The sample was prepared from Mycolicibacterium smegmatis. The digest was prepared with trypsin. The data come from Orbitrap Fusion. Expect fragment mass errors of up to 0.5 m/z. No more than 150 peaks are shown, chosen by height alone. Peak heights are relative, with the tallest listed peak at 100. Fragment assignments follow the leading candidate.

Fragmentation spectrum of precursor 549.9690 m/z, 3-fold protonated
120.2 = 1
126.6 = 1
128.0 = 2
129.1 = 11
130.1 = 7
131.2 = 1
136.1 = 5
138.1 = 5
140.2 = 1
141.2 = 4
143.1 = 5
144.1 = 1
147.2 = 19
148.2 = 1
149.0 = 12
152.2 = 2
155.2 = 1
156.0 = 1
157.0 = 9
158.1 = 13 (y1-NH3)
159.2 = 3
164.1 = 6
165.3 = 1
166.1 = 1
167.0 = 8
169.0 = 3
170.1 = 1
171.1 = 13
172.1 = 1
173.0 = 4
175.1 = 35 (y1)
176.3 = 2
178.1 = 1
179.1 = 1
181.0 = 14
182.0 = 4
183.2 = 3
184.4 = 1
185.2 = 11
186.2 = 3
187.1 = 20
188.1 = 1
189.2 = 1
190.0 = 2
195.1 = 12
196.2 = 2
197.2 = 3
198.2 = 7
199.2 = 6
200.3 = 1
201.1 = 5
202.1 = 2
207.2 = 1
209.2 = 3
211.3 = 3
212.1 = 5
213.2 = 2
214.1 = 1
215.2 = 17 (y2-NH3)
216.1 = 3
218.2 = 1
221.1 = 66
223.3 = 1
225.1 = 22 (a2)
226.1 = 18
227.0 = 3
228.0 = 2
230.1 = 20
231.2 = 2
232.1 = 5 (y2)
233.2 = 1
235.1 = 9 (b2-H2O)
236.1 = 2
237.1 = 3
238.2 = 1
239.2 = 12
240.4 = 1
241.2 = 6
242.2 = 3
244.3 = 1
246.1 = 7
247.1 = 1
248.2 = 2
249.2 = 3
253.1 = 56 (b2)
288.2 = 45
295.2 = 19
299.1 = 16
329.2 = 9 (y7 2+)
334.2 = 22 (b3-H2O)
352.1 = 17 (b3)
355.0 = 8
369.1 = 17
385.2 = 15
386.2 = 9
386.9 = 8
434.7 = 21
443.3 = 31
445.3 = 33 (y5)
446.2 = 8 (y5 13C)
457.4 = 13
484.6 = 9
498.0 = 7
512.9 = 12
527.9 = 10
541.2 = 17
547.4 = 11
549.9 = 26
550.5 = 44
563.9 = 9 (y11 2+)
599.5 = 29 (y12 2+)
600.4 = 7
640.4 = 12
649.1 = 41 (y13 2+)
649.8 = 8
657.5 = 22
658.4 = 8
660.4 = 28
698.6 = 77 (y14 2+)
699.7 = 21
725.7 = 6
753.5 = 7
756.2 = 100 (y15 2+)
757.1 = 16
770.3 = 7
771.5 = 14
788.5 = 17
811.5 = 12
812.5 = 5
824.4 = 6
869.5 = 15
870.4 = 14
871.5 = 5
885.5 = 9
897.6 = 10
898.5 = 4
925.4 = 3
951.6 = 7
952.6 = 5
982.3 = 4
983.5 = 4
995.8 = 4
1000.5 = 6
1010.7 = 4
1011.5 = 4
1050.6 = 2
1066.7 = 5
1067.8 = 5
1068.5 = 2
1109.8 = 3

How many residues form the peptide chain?
Residues: 16.

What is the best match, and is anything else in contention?
HDVVAVLTRPDAAAGR (almost certain)

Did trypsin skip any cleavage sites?
None.

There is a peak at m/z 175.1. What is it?
That peak, m/z 175.1, is y1: the last residue (R), charge 1+.

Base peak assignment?
The signal at m/z 756.2 corresponds to y15 2+, namely the last 15 residues (DVVAVLTRPDAAAGR), charge 2+.